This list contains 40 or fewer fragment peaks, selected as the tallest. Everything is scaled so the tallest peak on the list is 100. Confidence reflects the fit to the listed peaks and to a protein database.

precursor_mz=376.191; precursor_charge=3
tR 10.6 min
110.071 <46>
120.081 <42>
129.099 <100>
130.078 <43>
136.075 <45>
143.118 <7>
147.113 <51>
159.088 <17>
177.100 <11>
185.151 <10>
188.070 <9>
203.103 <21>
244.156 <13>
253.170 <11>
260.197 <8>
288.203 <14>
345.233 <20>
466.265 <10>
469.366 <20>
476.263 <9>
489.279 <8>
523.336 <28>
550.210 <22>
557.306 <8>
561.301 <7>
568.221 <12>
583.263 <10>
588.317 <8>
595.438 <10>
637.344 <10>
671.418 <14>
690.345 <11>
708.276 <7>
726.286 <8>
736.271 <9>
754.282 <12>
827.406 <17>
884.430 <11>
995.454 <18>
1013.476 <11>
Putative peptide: LEGHEDWIK (90%)
Modified residues: none; Molecular formula: C51H75N13O16; Theoretical neutral mass: 1125.5455 Da; Bonds covered: 7 of 8; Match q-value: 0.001
Labelled peaks: imm. H 110.071 | y1 147.113 | y2 260.197 | y4 561.301 | y5 690.345 | y6 827.406 | y7 884.430 | y8-H2O 995.454 | y8 1013.476

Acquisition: The protein sample was treated with trypsin for digestion.